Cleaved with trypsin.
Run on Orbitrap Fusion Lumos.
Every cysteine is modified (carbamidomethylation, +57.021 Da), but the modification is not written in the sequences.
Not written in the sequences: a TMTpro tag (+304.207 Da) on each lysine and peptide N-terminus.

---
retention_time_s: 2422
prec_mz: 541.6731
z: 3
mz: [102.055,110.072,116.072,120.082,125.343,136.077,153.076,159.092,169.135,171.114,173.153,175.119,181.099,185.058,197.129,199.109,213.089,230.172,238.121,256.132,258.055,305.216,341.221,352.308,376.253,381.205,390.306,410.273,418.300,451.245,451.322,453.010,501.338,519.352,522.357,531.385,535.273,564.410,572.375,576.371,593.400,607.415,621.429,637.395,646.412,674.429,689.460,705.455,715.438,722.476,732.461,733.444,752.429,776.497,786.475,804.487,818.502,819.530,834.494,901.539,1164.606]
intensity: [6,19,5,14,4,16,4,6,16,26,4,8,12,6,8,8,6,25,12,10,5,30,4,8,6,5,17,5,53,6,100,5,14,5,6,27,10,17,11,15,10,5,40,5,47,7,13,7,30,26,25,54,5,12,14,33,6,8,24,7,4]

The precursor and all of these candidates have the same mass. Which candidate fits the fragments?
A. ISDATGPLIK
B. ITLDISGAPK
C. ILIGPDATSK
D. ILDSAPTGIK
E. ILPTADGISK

Option D.

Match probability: 99%
What each peak is: 451.32 is y1, 733.44 is b4, 418.30 is b1, 646.41 is b3, 621.43 is y3, 804.49 is b5, 715.44 is b4-H2O, 305.22 is whole tag, 531.39 is b2, 722.48 is y4, 171.11 is int GI, 564.41 is y2, 390.31 is a1, 786.48 is b5-H2O, 238.12 is int SAP-H2O, 181.10 is int PT-H2O, 256.13 is int SAP, 819.53 is y5, 199.11 is int PT, 705.46 is y4-NH3, 901.54 is b6, 410.27 is y5²⁺